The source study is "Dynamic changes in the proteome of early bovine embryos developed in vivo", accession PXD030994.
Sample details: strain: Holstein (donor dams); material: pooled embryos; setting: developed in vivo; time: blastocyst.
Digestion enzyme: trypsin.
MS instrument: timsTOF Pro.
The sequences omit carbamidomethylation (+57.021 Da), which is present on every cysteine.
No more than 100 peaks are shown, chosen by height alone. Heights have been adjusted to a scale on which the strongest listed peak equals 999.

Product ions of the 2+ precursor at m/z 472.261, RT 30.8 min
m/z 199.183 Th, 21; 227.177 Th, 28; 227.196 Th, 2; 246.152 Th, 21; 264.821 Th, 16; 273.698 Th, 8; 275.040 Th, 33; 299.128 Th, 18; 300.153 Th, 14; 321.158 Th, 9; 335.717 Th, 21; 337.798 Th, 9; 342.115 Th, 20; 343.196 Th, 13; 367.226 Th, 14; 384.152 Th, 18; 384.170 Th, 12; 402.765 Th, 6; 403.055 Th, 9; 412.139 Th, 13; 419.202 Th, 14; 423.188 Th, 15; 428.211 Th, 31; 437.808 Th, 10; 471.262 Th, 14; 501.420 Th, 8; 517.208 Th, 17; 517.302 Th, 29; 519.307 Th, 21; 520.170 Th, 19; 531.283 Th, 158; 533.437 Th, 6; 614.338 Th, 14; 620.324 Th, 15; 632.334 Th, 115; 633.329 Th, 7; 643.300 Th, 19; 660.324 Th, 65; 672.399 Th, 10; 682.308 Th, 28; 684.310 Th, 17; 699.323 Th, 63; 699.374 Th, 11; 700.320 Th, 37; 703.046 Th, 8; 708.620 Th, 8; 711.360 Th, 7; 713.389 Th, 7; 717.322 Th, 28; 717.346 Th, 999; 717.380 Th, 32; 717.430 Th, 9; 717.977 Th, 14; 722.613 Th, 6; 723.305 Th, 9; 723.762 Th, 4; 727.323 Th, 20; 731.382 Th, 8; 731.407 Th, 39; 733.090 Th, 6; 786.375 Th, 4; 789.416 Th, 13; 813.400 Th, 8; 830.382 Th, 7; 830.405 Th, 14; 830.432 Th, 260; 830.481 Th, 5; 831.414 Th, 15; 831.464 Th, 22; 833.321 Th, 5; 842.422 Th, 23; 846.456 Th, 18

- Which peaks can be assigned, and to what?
  y(4) 531.283; y(5) 660.324; y(6) 717.346; y(7) 830.432; y(5)-NH3 643.300; y(7)-NH3 813.400; int. LGE 300.153; int. GELQ 428.211

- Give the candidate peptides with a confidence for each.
  LLGELQDR (confidence 99%)

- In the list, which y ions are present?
  y4, y5, y6 and y7.

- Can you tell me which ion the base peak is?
  The ion y(6) accounts for m/z 717.346: the last 6 residues (GELQDR), charge 1+.

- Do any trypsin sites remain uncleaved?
  No site was missed.

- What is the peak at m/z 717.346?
  Peak m/z 717.346 -> y(6): the last 6 residues (GELQDR), charge 1+.